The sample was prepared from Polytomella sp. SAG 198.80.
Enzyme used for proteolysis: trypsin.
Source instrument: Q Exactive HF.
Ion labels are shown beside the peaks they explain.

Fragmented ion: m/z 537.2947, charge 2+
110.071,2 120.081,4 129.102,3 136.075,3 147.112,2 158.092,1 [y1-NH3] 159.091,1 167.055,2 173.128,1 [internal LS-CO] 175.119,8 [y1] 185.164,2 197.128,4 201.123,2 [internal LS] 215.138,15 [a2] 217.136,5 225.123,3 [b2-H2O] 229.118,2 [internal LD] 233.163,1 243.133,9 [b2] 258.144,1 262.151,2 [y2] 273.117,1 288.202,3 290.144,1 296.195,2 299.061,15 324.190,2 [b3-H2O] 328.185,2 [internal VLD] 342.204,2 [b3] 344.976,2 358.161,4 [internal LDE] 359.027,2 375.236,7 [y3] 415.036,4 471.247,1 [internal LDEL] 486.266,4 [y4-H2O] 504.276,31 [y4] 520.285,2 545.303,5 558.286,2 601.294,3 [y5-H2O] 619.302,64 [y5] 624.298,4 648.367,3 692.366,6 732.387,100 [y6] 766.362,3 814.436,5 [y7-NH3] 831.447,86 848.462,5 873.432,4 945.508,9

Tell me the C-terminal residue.
Arginine [R].

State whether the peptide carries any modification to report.
No modifications to list.

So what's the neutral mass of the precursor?
Using (m/z − 1.00728) × 2, the mass is 1072.575 Da.

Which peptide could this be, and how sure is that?
  ELVLDELSR (0.99)